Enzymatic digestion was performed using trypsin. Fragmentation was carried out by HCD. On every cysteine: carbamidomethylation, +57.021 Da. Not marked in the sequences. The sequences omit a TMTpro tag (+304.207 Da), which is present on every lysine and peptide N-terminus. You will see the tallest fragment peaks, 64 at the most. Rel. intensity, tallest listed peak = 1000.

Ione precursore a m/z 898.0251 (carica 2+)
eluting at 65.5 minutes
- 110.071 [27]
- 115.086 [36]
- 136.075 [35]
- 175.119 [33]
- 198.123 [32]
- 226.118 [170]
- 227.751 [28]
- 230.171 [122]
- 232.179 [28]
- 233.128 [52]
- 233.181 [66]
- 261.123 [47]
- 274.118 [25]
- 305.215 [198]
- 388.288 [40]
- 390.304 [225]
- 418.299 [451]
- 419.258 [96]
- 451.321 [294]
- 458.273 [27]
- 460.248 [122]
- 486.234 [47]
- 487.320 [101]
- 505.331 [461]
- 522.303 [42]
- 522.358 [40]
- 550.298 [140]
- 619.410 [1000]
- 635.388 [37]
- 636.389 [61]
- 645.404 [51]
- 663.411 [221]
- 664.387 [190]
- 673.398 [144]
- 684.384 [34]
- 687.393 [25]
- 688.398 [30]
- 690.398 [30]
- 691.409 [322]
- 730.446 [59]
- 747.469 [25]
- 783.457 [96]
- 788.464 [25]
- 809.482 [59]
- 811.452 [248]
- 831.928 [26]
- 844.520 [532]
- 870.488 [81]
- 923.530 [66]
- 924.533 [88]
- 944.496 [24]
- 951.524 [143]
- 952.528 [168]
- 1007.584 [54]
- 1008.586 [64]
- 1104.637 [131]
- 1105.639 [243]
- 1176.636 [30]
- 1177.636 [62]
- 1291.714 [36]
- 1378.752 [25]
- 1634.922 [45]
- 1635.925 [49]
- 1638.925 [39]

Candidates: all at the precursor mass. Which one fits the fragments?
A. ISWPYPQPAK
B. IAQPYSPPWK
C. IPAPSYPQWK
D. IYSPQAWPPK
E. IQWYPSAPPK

(A)
The counts of b and y ions that match are 13 for A, 2 for B, 2 for C, 2 for D and 2 for E.

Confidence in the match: high
Ion assignments:
* 136.075 = Y immonium
* 198.123 = int. PQ-CO
* 226.118 = int. PQ
* 233.128 = int. PY-CO
* 261.123 = int. PY
* 274.118 = int. SW
* 305.215 = tag ion
* 390.304 = a1
* 418.299 = b1
* 451.321 = y1
* 486.234 = int. PYPQ
* 487.320 = b2-H2O
* 505.331 = b2
* 522.358 = y2
* 619.410 = y3
* 663.411 = a3
* 673.398 = b3-H2O
* 691.409 = b3
* 730.446 = y4-NH3
* 747.469 = y4
* 788.464 = b4
* 844.520 = y5
* 923.530 = a5
* 951.524 = b5
* 952.528 = b5+i
* 1007.584 = y6
* 1008.586 = y6+i
* 1104.637 = y7
* 1176.636 = b7